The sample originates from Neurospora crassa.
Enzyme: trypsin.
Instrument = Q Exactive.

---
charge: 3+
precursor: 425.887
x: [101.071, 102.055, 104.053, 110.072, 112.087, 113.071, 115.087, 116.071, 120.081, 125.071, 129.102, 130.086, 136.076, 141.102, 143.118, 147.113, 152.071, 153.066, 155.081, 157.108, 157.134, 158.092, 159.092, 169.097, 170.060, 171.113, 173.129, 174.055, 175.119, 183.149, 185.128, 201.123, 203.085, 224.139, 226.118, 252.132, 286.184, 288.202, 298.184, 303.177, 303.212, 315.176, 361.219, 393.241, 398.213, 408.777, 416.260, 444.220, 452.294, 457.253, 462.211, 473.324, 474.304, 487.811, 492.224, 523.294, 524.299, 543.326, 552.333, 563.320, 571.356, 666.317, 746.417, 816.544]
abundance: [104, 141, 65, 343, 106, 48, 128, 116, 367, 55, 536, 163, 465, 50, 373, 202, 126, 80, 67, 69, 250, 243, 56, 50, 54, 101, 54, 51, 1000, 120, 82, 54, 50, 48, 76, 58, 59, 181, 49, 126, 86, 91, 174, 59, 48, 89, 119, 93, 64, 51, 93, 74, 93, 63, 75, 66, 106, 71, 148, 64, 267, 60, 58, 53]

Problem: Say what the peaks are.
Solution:
102.06 → immonium E
104.05 → immonium M
112.09 → immonium R-17
157.11 → y_1-18
158.09 → b_3(2+)
175.12 → y_1
286.18 → y_5(2+)
315.18 → b_3
361.22 → y_3
398.21 → b_4-64
462.21 → b_4
474.30 → y_4
571.36 → y_5

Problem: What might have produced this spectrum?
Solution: RGTM(ox)ENPISVR 99%

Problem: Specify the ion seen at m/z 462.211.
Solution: m/z 462.211, ion b_4, the first 4 residues (RGTM), charge 1+.

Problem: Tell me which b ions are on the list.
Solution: b3 and b4.

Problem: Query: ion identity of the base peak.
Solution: Peak m/z 175.119 -> y_1: the last residue (R), charge 1+.

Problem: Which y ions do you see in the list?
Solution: y1, y3, y4 and y5.